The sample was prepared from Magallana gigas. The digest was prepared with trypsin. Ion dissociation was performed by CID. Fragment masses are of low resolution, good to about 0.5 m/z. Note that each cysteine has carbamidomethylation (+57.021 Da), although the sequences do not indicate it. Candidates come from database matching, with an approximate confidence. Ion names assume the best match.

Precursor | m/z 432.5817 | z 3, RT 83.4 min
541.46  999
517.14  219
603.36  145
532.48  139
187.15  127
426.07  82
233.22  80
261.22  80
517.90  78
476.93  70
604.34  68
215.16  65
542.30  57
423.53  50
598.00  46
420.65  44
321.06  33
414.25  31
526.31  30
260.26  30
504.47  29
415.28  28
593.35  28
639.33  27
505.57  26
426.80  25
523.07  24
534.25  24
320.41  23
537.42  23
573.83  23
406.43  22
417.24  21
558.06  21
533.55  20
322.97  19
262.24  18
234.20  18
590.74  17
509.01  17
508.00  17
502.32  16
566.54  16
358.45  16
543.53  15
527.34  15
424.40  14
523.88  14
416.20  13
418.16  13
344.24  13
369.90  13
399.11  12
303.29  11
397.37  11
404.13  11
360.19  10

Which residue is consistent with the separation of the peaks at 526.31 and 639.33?
Delta = 113.02; match: leucine or isoleucine (L/I) (residue mass 113.08).

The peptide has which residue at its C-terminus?
Arginine, R.

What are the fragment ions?
526.31 (y4), 639.33 (y5), 426.07 (y7^2), 476.93 (y8^2), 541.46 (y9^2), 598.00 (y10^2), 215.16 (b2), 532.48 (y9-H2O^2), 187.15 (a2)

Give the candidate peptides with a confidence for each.
* TLETLVIDVHR - 99%

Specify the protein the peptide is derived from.
E3 ubiquitin-protein ligase LRSAM1 (A0A8W8LG22), residues 231 to 241 (not unique: other genes encoding it, 1).

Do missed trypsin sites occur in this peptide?
Zero.

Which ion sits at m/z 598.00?
The ion observed at m/z 598.00 is y10^2. It represents the last 10 residues (LETLVIDVHR), charge 2+.